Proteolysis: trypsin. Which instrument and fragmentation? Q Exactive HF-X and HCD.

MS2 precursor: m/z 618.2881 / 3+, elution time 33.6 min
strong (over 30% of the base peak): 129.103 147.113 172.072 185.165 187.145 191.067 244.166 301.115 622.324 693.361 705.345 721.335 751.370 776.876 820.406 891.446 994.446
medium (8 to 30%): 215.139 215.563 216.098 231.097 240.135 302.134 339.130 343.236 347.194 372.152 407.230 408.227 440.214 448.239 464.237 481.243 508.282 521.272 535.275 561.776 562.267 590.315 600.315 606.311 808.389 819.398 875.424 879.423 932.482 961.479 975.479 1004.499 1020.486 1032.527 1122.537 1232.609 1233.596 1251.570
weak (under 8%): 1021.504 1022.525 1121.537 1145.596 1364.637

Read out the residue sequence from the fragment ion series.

Converting the precursor at m/z 618.2881 (3+) to neutral mass gives 1851.842 Da.

y ladder (C-terminus first), start = water + proton (19.018):
y1 147.113: +128.095 = K
y2 244.166: +97.053 = P
y3 407.230: +163.064 = Y
y4 521.272: +114.042 = N
y5 622.324: +101.052 = T
y6 693.361: +71.037 = A
y7 808.389: +115.028 = D
y8 879.423: +71.034 = A
y9 994.446: +115.023 = D
y10 1122.537: +128.091 = K
Final y -> MH+: 730.31 = a stretch that the mass alone does not identify

For the b series, read from the N-terminus and start from a proton (1.007):
b2 172.072: +171.065 = a gap consistent with G + N
b3 301.115: +129.043 = E

From b 301.115, y 1122.537 and the neutral mass: 430.21 = a stretch that the mass alone does not identify

So far the sequence reads (171.065 Da)E(430.21 Da)KDADATNYPK, with masses in place of the unread parts.

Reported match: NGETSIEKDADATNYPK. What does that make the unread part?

Gap 171.065 -> NG (171.064)
Gap 430.21 -> TSIE (430.206)
The peptide's calculated mass is 1851.849 Da.

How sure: confident
Assignments: 129.103 (y1-H2O) | 244.166 (y2) | 172.072 (b2) | 147.113 (y1) | 622.324 (y5) | 693.361 (y6) | 994.446 (y9) | 301.115 (b3) | 776.876 (y14²⁺) | 808.389 (y7) | 879.423 (y8) | 407.230 (y3) | 1122.537 (y10) | 561.776 (y10²⁺) | 440.214 (y8²⁺) | 521.272 (y4)